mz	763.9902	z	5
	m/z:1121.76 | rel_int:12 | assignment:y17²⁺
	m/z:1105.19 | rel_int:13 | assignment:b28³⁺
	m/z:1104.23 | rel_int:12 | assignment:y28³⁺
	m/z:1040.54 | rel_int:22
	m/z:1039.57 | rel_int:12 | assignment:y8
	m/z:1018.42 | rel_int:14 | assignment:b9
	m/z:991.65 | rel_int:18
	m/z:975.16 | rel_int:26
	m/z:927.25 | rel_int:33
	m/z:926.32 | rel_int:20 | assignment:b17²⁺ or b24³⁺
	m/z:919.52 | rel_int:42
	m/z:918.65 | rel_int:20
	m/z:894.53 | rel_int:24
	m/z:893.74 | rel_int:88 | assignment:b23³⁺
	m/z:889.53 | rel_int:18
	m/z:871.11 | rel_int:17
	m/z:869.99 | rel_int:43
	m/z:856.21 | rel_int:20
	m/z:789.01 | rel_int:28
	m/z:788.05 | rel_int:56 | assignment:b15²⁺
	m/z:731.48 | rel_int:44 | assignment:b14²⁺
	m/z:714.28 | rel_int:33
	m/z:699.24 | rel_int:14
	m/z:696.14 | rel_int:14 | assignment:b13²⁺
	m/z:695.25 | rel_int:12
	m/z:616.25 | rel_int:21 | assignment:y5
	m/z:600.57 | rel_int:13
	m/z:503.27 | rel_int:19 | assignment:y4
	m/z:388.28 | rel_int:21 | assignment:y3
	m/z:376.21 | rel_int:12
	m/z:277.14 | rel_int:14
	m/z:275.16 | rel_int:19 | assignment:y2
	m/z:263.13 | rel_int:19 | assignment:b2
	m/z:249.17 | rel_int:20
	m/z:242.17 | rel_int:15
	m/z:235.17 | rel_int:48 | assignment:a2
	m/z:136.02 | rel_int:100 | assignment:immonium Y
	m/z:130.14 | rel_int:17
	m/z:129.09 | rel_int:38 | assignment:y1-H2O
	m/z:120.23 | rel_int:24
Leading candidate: YVDQGGNKRPGAFAIYLEPWHYDVFEFLDLKK
How sure: confident
Alternative assignments: none
Explained intensity: 54%
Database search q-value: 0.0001
Residues the ladder does not order: Y1-V2, D3-Q4, G5-R9, P10-F13, Y16-D23, F25-F27

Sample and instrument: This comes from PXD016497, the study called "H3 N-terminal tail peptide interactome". The sample is from Xenopus laevis. Sample details: material: egg extract; extract: biotinylated H3.3 N-terminal tail peptide pull-down, streptavidin beads. Proteolysis: trypsin. Instrument and fragmentation method: Orbitrap Fusion, HCD. Fragment masses are of low resolution, good to about 0.5 m/z.